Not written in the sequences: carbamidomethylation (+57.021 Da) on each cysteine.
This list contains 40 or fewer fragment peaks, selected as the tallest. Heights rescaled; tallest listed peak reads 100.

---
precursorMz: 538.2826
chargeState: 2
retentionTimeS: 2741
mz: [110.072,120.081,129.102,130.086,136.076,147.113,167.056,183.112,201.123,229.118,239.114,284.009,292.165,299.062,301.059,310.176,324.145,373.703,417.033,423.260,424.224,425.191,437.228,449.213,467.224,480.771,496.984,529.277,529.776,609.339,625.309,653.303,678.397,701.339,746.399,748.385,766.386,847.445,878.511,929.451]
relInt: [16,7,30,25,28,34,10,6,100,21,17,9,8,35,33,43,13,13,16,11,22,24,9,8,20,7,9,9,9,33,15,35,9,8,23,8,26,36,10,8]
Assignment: DLTHWIYK
Chance of being right: 99%
Mods: none
Order not shown by the fragments: none
What each peak is:
m/z 147.113: y1
m/z 310.176: y2
m/z 423.260: y3
m/z 609.339: y4
m/z 746.399: y5
m/z 373.703: y5++
m/z 847.445: y6
m/z 424.224: y6++
m/z 480.771: y7++
m/z 229.118: b2
m/z 467.224: b4
m/z 653.303: b5
m/z 766.386: b6
m/z 929.451: b7
m/z 129.102: y1-H2O
m/z 130.086: y1-NH3
m/z 292.165: y2-H2O
m/z 449.213: b4-H2O
m/z 201.123: a2
m/z 625.309: a5
m/z 529.277: p-H2O++
m/z 239.114: int. TH
m/z 324.145: int. HW
m/z 425.191: int. THW
m/z 437.228: int. HWI
m/z 110.072: immonium H
m/z 136.076: immonium Y
m/z 529.776: p-H2O++ iso1

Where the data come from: The sample was taken from Homo sapiens. The peptide ions were fragmented by HCD.